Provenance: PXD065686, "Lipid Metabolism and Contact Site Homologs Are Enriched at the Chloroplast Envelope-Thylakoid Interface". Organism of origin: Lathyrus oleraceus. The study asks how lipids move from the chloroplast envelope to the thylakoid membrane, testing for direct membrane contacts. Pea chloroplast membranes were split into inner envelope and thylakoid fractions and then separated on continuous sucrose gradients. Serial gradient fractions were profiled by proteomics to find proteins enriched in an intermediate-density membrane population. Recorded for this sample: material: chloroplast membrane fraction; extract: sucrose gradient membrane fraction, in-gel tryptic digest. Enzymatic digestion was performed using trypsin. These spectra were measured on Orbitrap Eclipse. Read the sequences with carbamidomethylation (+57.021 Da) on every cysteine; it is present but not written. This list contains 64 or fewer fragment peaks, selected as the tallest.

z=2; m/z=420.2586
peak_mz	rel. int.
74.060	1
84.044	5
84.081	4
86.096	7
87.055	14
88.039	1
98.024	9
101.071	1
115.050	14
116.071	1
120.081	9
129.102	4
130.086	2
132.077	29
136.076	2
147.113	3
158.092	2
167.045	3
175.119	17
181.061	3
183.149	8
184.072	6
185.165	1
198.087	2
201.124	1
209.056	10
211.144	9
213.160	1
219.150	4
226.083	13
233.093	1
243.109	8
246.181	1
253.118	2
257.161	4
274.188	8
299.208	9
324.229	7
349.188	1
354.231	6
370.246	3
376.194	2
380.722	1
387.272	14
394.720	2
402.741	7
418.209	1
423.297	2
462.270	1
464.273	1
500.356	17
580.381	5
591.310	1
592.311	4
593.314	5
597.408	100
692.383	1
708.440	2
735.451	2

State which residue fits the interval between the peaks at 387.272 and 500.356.
It works out to 113.084, which fits leucine or isoleucine (L/I) (residue mass 113.084).

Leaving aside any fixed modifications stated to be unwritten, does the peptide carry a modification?
No modifications to list.

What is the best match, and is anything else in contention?
NQPLIVR
Certainty: very strong
Also possible: n/a

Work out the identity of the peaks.
84.044 imm(Q-NH3)
86.096 imm(L/I)
87.055 a(1)
101.071 imm(Q)
158.092 y(1)-NH3
175.119 y(1)
183.149 int(PL-CO)
185.165 int(IV-CO)
211.144 int(PL)
213.160 int(IV)
226.083 b(2)-NH3
243.109 b(2)
257.161 y(2)-NH3
274.188 y(2)
299.208 y(5)^2
324.229 int(PLI)
370.246 y(3)-NH3
387.272 y(3)
423.297 int(PLIV)
500.356 y(4)
580.381 y(5)-NH3
597.408 y(5)
708.440 y(6)-NH3

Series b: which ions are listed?
b2.

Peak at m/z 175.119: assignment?
What appears at m/z 175.119 is y(1), namely the last residue (R), charge 1+.

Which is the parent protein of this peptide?
Bifunctional aspartokinase/homoserine dehydrogenase 1 (KIW84_071920, A0A9D4ZWH6, Pisum sativum), residues 882 to 888.